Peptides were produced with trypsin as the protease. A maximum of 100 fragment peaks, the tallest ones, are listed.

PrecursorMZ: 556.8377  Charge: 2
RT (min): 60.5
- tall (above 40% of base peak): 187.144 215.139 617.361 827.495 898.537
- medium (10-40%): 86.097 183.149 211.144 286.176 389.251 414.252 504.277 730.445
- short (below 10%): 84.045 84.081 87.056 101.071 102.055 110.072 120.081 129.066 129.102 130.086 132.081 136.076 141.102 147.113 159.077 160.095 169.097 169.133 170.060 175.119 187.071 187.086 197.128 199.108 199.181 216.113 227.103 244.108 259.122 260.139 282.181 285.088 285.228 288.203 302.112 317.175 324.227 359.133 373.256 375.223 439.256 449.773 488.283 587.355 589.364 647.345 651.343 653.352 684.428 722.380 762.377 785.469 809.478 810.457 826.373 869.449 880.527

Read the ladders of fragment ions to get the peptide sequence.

The precursor, m/z 556.8377 with charge state 2+, has neutral mass 1111.661 Da.

Here is the y series, read from the C-terminus and starting from water plus a proton (19.018):
y1 175.119: +156.101 = R
y2 288.203: +113.084 = L/I
y3 389.251: +101.048 = T
y4 504.277: +115.026 = D
y5 617.361: +113.084 = L/I
y6 730.445: +113.084 = L/I
y7 827.495: +97.050 = P
y8 898.537: +71.042 = A
Mass difference, last y ion to MH+: 214.13 = perhaps L/I + T (order unknown)

From the N-terminus, the b series, with one proton (1.007) as its origin:
b2 215.139: +214.132 = perhaps L/I + T (order unknown)
b3 286.176: +71.037 = A

Reading, N- to C-terminus: [gap 214.132]APLLDTLR (unresolved stretches are given as masses). Read L as L or I.

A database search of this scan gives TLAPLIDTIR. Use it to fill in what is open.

TL weighs 214.132, for the gap of 214.132.
Its calculated mass is 1111.660 Da, and the precursor gives 1111.661.

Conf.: high, 99%
Marked peaks:
86.097 → imm. L/I
141.102 → AP-CO internal
169.097 → AP internal
175.119 → y1
183.149 → PL-CO internal
187.144 → a2
197.128 → b2-H2O
211.144 → PL internal
215.139 → b2
282.181 → LAP internal
286.176 → b3
288.203 → y2
324.227 → PLI internal
389.251 → y3
414.252 → y7 2+
439.256 → PLID internal
449.773 → y8 2+
504.277 → y4
617.361 → y5
730.445 → y6
827.495 → y7
880.527 → y8-H2O
898.537 → y8